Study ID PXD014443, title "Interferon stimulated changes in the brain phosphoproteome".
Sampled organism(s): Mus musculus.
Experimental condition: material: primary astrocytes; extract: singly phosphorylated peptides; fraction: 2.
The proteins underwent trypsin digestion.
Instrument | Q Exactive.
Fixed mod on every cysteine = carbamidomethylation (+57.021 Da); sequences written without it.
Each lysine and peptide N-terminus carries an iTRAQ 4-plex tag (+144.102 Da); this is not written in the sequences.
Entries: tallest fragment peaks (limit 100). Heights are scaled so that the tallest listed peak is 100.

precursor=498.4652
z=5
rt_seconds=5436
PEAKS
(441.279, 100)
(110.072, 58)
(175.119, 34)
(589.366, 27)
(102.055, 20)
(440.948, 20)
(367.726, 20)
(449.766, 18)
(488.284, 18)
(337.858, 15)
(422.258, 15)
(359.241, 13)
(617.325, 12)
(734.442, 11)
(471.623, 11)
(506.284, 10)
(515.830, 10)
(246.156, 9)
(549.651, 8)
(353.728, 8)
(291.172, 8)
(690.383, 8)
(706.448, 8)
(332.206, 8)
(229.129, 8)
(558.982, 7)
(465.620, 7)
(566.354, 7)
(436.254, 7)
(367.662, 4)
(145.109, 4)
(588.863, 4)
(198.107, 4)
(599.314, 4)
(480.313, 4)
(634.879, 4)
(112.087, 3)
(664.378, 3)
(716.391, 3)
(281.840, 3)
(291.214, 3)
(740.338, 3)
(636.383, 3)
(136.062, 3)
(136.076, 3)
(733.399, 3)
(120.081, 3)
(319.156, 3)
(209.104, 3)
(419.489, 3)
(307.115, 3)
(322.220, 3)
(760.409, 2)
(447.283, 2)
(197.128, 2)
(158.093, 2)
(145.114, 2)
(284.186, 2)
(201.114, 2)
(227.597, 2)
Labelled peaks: y1 at 175.119; y2 at 246.156; y3 at 359.241; y4 at 488.284; y5 at 617.325; y6 at 716.391; y12++ at 690.383; b4 at 566.354; b5++ at 332.206; b6 at 734.442; b6++ at 367.726; b7++ at 436.254; b7+++ at 291.172; y1-NH3 at 158.093; y2-NH3 at 229.129; y5-H2O at 599.314; y14-H3PO4++ at 760.409; b9-H3PO4++ at 506.284; a6 at 706.448; int. AH at 209.104; int. PIRAPE at 664.378; E immonium at 102.055; H immonium at 110.072; R-NH3 immonium at 112.087; tag ion at 145.109
Best match: RPPAPAHAS[Phospho]PIRAPEVEELAR, probability 0.99
Calculated mass: 2487.2869 Da
Error: +1.1 ppm
Share of listed intensity explained: 47%
Bonds covered: 11 of 20
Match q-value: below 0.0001
Source protein: Nestin (Nes, Q6P5H2)
Position in protein: 161-181